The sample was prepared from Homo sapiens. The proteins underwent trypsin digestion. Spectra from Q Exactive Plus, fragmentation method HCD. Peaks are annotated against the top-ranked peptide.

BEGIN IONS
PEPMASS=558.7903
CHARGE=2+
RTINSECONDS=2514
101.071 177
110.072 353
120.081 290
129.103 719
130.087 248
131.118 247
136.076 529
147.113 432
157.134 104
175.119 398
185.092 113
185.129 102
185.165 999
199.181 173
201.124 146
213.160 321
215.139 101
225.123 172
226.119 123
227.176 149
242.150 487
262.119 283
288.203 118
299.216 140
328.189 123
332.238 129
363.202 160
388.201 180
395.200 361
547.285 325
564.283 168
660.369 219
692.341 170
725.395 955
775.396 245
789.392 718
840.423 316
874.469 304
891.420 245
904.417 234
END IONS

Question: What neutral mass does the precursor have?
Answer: 1115.566 Da; that is (m/z − 1.00728) times 2.

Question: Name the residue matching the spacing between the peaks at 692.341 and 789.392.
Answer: Observed difference: 97.051. Matching residue: proline (P). Residue mass: 97.053.

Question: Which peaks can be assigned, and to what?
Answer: 175.119 y1 | 288.203 y2 | 564.283 y4 | 692.341 y5 | 789.392 y6 | 395.200 y6++ | 904.417 y7 | 213.160 b2 | 328.189 b3 | 725.395 y6-CH4SO | 363.202 y6-CH4SO++ | 840.423 y7-CH4SO | 185.165 a2 | 101.071 imm(Q)

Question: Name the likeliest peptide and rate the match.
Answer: LVDPQEM[Oxidation]LR 0.99

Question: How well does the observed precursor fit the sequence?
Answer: Referenced to the computed m/z of 558.7895, the error is +1.4 ppm.

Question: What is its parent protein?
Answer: NADPH:adrenodoxin oxidoreductase, mitochondrial (FDXR, P22570), residues 479 to 487.

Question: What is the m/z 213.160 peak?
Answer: m/z 213.160 is labelled b2, which refers to the first 2 residues (LV), charge 1+.

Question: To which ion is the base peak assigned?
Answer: m/z: 185.165 | Ion: a2 | Description: the first 2 residues (LV), charge 1+, minus CO